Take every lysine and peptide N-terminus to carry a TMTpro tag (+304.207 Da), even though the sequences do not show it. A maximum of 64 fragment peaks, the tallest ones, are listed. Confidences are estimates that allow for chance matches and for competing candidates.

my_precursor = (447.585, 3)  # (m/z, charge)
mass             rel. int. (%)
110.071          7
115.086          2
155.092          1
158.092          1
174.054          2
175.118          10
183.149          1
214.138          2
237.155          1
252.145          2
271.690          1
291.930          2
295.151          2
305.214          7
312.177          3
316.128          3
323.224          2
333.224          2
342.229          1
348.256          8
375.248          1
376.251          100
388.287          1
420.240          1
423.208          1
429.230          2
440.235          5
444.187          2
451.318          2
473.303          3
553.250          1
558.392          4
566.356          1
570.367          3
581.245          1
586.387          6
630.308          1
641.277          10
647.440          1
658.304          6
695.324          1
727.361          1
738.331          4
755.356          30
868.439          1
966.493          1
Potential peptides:
  APLPW(+31.99)QHR, 0.90
PTMs: dioxidation on W5
Molecular formula: C55[13C]7H94N16[15N]2O15
Monoisotopic mass: 1339.7322 Da
Bond coverage: 7 of 7
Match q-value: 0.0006
Organism: Mus musculus
Precursor neutral mass: 1339.733 Da
Annotated peaks: b1 at 376.251, y5 at 755.356, y1 at 175.118, y4-17 at 641.277, a1 at 348.256, imm. H at 110.071, cleaved tag at 305.214, b3 at 586.387, y4 at 658.304, y3 at 440.235, a3 at 558.392, y5-17 at 738.331, y2 at 312.177, PW(+31.99) internal at 316.128, b2 at 473.303, PW(+31.99)Q internal at 444.187, y2-17 at 295.151, PW(+31.99)QH internal at 581.245, y1-17 at 158.092, y3-17 at 423.208, y6 at 868.439

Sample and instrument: Sample organism: Mus musculus. Sample conditions: strain: C57BL/6J; genotype: wild type; mixed in run: ages 6, 15, 24 and 30 months. The digest was prepared with trypsin. Data were collected on Orbitrap Fusion Lumos.